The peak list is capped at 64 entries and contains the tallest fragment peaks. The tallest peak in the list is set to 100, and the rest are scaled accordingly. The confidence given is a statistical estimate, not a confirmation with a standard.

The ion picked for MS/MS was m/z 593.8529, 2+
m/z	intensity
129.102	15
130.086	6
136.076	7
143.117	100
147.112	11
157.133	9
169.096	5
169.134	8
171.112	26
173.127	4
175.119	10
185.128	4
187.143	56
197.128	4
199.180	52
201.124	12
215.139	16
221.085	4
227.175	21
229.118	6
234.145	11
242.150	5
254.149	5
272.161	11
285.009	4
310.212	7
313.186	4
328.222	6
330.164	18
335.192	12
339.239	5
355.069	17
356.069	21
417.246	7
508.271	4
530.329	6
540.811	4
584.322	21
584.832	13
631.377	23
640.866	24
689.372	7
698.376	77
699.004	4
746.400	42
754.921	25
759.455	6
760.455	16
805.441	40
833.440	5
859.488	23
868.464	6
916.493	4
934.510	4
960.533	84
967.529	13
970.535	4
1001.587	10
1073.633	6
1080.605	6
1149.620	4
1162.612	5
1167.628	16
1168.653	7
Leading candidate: LLTLDTLLER, firm, 99%
PTMs: none
Theoretical neutral mass: 1185.6969 Da
Precursor mass error: -4.7 ppm
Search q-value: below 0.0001
Neutral mass: 1185.691 Da
Order not fixed by the main ion series: L8-E9
Annotated peaks:
175.119 → y1+
199.180 → a2+
227.175 → b2+
310.212 → b3-H2O+
328.222 → b3+
330.164 → internal TLD
417.246 → y3+
530.329 → y4+
631.377 → y5+
746.400 → y6+
859.488 → y7+
960.533 → y8+

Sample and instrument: The sample was prepared from Cricetulus griseus. Conditions of this sample: strain: CHO-K1 (monoclonal antibody producing); material: cells; medium: SFM-II; treatment: temperature shift to 31 °C. Enzyme: trypsin. Instrument and fragmentation method: Orbitrap Eclipse, HCD.